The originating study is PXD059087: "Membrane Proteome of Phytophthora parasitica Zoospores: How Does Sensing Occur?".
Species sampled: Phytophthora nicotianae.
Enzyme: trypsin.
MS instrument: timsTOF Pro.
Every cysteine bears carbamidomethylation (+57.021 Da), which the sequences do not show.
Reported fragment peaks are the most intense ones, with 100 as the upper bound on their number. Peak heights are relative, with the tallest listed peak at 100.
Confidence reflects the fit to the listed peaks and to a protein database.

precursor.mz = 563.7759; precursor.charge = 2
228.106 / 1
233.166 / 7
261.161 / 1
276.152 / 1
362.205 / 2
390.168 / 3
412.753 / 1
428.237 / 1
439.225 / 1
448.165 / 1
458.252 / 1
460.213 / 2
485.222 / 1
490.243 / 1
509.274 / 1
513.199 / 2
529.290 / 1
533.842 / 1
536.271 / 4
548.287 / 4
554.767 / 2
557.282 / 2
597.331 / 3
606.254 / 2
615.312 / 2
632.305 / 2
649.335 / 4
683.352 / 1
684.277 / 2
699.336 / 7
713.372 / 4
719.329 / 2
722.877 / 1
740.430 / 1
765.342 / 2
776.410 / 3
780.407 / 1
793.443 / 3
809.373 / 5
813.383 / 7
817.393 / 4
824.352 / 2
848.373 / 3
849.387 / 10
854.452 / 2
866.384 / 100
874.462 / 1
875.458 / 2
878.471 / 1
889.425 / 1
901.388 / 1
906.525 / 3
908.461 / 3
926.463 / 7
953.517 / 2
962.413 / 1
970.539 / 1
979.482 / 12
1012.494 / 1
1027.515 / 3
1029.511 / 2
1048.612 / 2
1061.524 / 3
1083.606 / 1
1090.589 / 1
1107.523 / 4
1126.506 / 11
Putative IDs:
#1 FIGCTWTNK 99%
Modifications: only the fixed ones; Intensity explained: 54%; Cleavages seen: 7 of 8; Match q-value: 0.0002; Measured neutral mass: 1125.537 Da
Assigned peaks:
362.205,y3
548.287,y4
649.335,y5
809.373,y6
979.482,y8
490.243,y8(2+)
261.161,b2
765.342,b6
866.384,b7
632.305,y5-17
460.213,b4-18
848.373,b7-18
962.413,b8-18
233.166,a2
554.767,p-18(2+)
448.165,int(CTW)